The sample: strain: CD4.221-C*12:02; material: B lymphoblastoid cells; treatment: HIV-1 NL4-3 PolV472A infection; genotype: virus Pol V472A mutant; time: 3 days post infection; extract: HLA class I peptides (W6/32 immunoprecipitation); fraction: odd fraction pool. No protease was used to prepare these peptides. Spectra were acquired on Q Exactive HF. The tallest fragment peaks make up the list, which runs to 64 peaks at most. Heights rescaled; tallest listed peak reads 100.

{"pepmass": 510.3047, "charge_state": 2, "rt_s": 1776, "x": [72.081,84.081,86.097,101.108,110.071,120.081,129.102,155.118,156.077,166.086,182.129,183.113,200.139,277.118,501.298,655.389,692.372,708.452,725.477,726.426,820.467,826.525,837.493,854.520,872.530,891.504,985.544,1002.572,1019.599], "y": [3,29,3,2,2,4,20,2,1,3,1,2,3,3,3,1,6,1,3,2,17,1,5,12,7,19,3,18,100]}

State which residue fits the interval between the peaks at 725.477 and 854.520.
Delta = 129.043; match: glutamate (E) (residue mass 129.043).

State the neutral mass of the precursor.
Evaluating 2 × (m/z − 1.00728) gives 1018.595 Da.

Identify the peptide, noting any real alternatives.
KAKARGLEF (secure, 99%)

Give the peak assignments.
84.081 (immonium K-NH3), 86.097 (immonium L/I), 101.108 (a1), 120.081 (immonium F), 166.086 (y1), 182.129 (b2-H2O), 183.113 (b2-NH3), 200.139 (b2), 277.118 (y2-H2O), 501.298 (prec-H2O²⁺), 692.372 (y6), 708.452 (b7-NH3), 725.477 (b7), 820.467 (y7), 826.525 (a8), 837.493 (b8-NH3), 854.520 (b8), 891.504 (y8), 1019.599 (prec)